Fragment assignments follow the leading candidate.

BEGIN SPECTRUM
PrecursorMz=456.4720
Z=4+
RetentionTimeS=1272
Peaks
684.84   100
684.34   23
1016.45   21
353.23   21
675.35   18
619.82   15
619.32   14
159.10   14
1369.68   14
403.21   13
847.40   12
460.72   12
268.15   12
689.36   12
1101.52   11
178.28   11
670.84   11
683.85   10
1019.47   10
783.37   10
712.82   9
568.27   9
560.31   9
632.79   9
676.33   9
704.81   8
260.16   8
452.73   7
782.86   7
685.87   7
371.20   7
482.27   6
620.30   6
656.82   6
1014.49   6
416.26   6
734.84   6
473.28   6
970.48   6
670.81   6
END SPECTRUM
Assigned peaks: 260.16 c2 | 403.21 z8(2+) | 416.26 c3 | 452.73 c8(2+) | 460.72 z9(2+) | 473.28 c4 | 560.31 c5 | 568.27 z11(2+) | 632.79 z12(2+) | 670.81 c12(2+) | 689.36 c6 | 704.81 z14(2+) | 734.84 c13(2+) | 782.86 z15(2+) | 783.37 z15(2+) 13C | 847.40 c16(2+) | 1019.47 c9
Proposed peptides: {"EIRGSESQDSHPQGAPK": "near certain"}
Molecular formula: C74H119N25O29; Calculated monoisotopic mass: 1821.8606 Da; Share of listed intensity explained: 29%; Bonds covered: 10 of 16; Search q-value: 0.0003; Stretches of unproven order: E1-I2, S7-Q8, S10-P12, G14-P16

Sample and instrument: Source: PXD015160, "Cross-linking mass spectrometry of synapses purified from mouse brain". The sample derives from Mus musculus. Sample details: material: hippocampal synaptosomes; treatment: DSSO cross-linking. Digestion enzyme: trypsin. Fragmentation: ETD; instrument: LTQ Orbitrap.